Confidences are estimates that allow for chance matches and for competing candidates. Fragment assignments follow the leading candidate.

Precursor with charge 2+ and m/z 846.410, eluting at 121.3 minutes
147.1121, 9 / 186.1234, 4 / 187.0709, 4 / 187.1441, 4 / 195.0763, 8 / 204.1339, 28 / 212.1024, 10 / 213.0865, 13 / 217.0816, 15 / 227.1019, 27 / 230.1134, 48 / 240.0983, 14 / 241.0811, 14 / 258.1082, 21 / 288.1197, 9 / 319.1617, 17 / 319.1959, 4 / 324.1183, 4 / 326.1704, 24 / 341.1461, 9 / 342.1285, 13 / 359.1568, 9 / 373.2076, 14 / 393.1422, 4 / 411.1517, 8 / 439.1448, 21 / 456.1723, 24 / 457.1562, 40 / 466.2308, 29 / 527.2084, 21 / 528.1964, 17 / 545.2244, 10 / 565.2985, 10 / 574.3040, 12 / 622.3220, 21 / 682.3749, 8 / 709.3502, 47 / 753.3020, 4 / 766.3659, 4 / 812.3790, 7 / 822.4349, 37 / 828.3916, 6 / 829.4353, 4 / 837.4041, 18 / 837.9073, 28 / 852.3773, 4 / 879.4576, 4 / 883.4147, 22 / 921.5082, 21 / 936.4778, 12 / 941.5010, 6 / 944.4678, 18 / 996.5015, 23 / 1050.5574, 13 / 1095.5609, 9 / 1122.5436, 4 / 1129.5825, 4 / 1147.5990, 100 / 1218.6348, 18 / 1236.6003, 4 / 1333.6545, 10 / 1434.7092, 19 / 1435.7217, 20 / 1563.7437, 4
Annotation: 147.1121 = y1, 186.1234 = y2-H2O, 187.0709 = DA internal, 204.1339 = y2, 217.0816 = TD internal, 227.1019 = PE internal, 230.1134 = a2, 240.0983 = b2-H2O, 241.0811 = b2-NH3, 258.1082 = b2, 288.1197 = TDA internal, 319.1617 = y3, 326.1704 = PEV internal, 341.1461 = b3-H2O, 342.1285 = b3-NH3, 359.1568 = b3, 456.1723 = b4-H2O, 457.1562 = b4-NH3, 466.2308 = y4, 527.2084 = b5-H2O, 528.1964 = b5-NH3, 545.2244 = b5, 565.2985 = y5, 574.3040 = y11(2+), 622.3220 = y6, 709.3502 = y7, 753.3020 = b7-H2O, 822.4349 = y8, 837.4041 = precursor-H2O(2+), 837.9073 = precursor-H2O(2+) 13C, 852.3773 = b8-H2O, 921.5082 = y9, 1050.5574 = y10, 1129.5825 = y11-H2O, 1147.5990 = y11, 1218.6348 = y12, 1333.6545 = y13, 1434.7092 = y14, 1435.7217 = y14 13C, 1563.7437 = y15
Ranked matches:
- QETDAPEVLSGVFDGK [secure, 99%]
Intensity explained: 78% | Bond coverage: 15 of 15 | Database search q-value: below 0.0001 | Source protein: Chorismate synthase (aroC, Q6MHP7) | Position in protein: 63-78 | Taxon: Bdellovibrio bacteriovorus | Order not fixed by the main ion series: none

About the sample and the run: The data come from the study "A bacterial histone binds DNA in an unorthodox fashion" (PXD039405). Recorded for this sample: organism: Bdellovibrio bacteriovorus; material: cells; extract: whole cell extract; method: Q Exactive, HCD, 120 min gradient. Enzymatic digestion was performed using trypsin. Fragmentation type: HCD.